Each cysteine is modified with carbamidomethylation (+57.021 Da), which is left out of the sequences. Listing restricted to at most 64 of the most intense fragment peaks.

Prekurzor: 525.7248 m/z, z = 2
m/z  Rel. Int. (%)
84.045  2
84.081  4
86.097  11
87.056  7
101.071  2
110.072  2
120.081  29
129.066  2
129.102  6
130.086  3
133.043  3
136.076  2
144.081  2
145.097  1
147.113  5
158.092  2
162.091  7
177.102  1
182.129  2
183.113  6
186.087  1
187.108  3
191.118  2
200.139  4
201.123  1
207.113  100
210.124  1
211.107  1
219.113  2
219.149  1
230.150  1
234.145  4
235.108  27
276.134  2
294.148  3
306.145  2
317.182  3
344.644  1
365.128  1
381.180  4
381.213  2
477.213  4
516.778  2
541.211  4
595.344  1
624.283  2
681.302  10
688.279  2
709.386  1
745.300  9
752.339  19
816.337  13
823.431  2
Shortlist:
1. SFAGFCSM(ox)K, probability 0.99
PTMs: oxidation on M8 | Precursor mass error: +3.8 ppm | Intensity explained: 79% | Bond coverage: 7 of 8 | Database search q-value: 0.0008 | Protein: 3-oxoacyl-[acyl-carrier-protein] synthase 2 (Cthe_0932, A3DDY7) | Residues: 198-206 | Precursor neutral mass: 1049.435 Da | Cleavage: one end was not made by the enzyme | Residues the ladder does not order: S1-F2
Fragment ions: 84.081 imm K-NH3; 101.071 int(AG-CO); 120.081 imm F; 129.066 int(AG); 129.102 y1-H2O; 130.086 y1-NH3; 133.043 imm C(cam); 147.113 y1; 191.118 int(FA-CO); 207.113 a2; 219.113 int(FA); 230.150 y2-CH4SO; 235.108 b2; 276.134 int(FAG); 294.148 y2; 306.145 b3; 317.182 y3-CH4SO; 344.644 y5^2+; 365.128 int(GFC); 381.180 y3; 477.213 y4-CH4SO; 541.211 y4; 624.283 y5-CH4SO; 681.302 y6-CH4SO; 688.279 y5; 745.300 y6; 752.339 y7-CH4SO; 816.337 y7

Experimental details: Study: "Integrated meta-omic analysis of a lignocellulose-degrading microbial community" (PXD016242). Conditions of this sample: organism: SEM1b microbial consortium (Ruminiclostridium thermocellum, Coprothermobacter proteolyticus, Methanothermobacter thermautotrophicus and others); material: cells from culture; medium: spruce cellulose medium; time: 38 h. The protease used was trypsin. The fragmentation method was HCD, and the measurements were made on Q Exactive.